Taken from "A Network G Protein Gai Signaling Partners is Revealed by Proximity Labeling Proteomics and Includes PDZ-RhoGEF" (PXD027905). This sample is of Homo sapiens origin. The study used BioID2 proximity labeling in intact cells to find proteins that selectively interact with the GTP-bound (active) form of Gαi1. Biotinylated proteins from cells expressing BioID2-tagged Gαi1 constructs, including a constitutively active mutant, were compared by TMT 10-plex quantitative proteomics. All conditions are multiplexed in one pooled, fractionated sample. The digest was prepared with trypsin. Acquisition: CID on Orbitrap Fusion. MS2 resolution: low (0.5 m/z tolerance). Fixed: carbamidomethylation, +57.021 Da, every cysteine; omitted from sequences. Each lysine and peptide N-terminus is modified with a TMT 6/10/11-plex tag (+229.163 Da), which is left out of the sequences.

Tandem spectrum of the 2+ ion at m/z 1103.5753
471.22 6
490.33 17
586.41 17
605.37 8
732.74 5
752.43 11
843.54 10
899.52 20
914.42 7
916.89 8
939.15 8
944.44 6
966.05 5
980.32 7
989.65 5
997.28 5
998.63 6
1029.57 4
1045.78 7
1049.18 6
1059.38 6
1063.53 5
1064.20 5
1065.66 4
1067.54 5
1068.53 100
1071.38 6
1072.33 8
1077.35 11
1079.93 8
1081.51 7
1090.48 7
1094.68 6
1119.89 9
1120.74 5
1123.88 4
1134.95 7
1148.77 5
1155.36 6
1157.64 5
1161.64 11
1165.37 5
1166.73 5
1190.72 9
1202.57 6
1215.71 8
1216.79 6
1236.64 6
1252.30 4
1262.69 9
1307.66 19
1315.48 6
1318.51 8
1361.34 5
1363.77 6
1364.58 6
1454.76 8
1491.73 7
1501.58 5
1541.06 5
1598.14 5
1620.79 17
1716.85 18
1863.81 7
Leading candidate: IQDEQTTYVFFDNK
Reliability: secure
Formula: C95[13C]8H154N20[15N]2O31
Theoretical neutral mass: 2205.1359 Da
Bond coverage: 11 of 13
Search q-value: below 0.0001
Protein's organism: Homo sapiens
Ions assigned: [(471.22, "b2"), (490.33, "y2"), (586.41, "b3"), (605.37, "y3"), (752.43, "y4"), (843.54, "b5"), (899.52, "y5"), (944.44, "b6"), (998.63, "y6"), (1094.68, "parent-H2O 2+"), (1161.64, "y7"), (1190.72, "b8-H2O"), (1262.69, "y8"), (1307.66, "b9"), (1363.77, "y9"), (1364.58, "y9 isotope"), (1454.76, "b10"), (1491.73, "y10"), (1620.79, "y11"), (1716.85, "b12")]